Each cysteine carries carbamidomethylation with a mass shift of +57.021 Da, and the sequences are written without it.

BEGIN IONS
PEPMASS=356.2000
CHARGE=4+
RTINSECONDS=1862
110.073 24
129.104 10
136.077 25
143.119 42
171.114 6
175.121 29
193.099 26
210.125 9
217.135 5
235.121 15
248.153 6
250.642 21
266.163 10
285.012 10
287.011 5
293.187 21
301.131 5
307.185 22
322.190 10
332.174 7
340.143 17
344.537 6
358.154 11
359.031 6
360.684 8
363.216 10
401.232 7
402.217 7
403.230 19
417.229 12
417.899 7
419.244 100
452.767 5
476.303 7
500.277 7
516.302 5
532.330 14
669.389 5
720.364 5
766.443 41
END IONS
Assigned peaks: 419.244 y3+, 143.119 a2+, 766.443 y6+, 175.121 y1+, 136.077 Y immonium, 110.073 H immonium, 235.121 int PH, 532.330 y4+, 358.154 int GYH, 266.163 int HK, 363.216 int HKP, 322.190 y2+, 210.125 y3++, 402.217 y3-NH3+, 500.277 int HKPH, 476.303 int KPHI, 401.232 y3-H2O+, 417.899 y10+++, 344.537 y8+++, 171.114 b2+, 301.131 int YH, 669.389 y5+, 516.302 y8++
Suggested sequence: AVGYHKPHIPFR
Confidence in the match: probable
Modified residues: none
Mass error: -1.3 ppm
Intensity explained: 66%
Species: Homo sapiens
Observed mass: 1420.771 Da
Residues whose order the peaks leave open: A1-V2, G3-Y4, H5-K6

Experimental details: Organism(s): Homo sapiens. Note that fragmentation was by HCD.